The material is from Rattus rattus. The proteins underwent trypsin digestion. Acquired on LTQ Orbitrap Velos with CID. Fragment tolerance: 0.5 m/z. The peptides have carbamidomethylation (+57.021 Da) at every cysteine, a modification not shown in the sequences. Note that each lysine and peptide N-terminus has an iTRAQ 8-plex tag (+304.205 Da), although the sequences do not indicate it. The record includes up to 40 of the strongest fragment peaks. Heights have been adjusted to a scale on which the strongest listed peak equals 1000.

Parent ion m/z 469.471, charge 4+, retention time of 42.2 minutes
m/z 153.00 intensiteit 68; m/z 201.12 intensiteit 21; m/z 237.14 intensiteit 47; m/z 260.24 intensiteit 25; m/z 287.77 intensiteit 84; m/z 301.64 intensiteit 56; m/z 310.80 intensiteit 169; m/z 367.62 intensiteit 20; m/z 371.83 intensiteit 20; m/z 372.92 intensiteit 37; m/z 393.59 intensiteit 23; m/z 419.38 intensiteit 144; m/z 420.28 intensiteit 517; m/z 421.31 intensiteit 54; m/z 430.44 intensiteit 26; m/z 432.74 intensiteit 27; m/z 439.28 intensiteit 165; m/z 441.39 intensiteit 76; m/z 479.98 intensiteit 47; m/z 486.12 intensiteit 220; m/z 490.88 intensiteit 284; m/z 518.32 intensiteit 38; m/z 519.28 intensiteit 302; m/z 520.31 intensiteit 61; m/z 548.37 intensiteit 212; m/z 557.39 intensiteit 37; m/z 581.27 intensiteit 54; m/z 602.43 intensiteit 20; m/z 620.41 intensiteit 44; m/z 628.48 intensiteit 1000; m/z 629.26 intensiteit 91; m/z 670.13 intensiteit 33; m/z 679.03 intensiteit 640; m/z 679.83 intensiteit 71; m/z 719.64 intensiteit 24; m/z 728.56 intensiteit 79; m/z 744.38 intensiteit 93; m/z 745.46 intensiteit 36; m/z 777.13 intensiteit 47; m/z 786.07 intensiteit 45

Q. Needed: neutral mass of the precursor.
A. 1873.855 Da, found by subtracting 1.00728 from the m/z and multiplying the difference by 4.

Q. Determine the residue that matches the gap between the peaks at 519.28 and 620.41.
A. That is a gap of 101.13, so it matches threonine (T) (residue mass 101.05).

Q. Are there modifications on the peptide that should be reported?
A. Nope.

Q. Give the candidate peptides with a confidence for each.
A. DVTCDVHYENYR [0.99]

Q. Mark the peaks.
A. 310.80 -> b3 2+, 419.38 -> y9 3+, 420.28 -> b1, 421.31 -> b1 isotope, 441.39 -> y6 2+, 486.12 -> y11 3+, 490.88 -> y7 2+, 519.28 -> b2, 520.31 -> b2 isotope, 548.37 -> y8 2+, 581.27 -> y4, 602.43 -> b3-H2O, 620.41 -> b3, 628.48 -> y9 2+, 679.03 -> y10 2+, 728.56 -> y11 2+, 744.38 -> y5, 745.46 -> y5 isotope

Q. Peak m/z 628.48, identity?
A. That's y9 2+ at m/z 628.48, in other words the last 9 residues (CDVHYENYR), charge 2+.

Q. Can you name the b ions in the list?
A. b1, b2 and b3.

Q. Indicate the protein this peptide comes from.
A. Septin-5 (Septin5, Q9JJM9, Rattus norvegicus), residues 297 to 308; it is shared, with other genes numbering 1.